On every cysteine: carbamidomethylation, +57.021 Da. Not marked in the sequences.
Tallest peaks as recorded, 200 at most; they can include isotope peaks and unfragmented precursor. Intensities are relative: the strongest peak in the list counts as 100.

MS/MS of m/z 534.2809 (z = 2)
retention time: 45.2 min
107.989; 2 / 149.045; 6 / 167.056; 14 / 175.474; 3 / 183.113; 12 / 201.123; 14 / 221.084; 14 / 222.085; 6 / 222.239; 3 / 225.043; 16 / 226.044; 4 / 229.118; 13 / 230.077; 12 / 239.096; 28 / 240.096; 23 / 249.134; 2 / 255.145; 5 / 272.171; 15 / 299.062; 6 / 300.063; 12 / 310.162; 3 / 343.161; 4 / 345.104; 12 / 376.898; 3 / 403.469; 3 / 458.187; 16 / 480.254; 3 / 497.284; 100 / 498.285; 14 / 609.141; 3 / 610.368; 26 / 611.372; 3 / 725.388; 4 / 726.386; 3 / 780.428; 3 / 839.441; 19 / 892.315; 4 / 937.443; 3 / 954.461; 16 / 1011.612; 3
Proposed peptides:
1. LDNDIPQPR (confident, 99%)
Modifications: none | Chemical formula: C45H74N14O16 | Calculated monoisotopic mass: 1066.5407 Da | Intensity explained: 62% | Bond coverage: 6 of 8 | Taxon: Caenorhabditis elegans | Order not shown by the fragments: P6-Q7, P8-R9
Explained peaks: 272.17 y2, 497.28 y4, 610.37 y5, 725.39 y6, 839.44 y7, 954.46 y8, 229.12 b2, 343.16 b3, 458.19 b4, 255.15 y2-NH3, 480.25 y4-NH3, 937.44 y8-NH3, 201.12 a2, 230.08 internal DN, 345.10 internal DND, 498.29 y4 13C, 611.37 y5 13C, 726.39 y6 13C

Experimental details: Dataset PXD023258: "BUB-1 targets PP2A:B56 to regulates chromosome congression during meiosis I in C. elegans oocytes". This sample is of Caenorhabditis elegans origin. The sample: material: embryo extract; genotype: endogenous GFP-tagged BUB-1; treatment: GFP nanobody pull-down. The digest was prepared with trypsin. Mass spectrometer: Q Exactive Plus.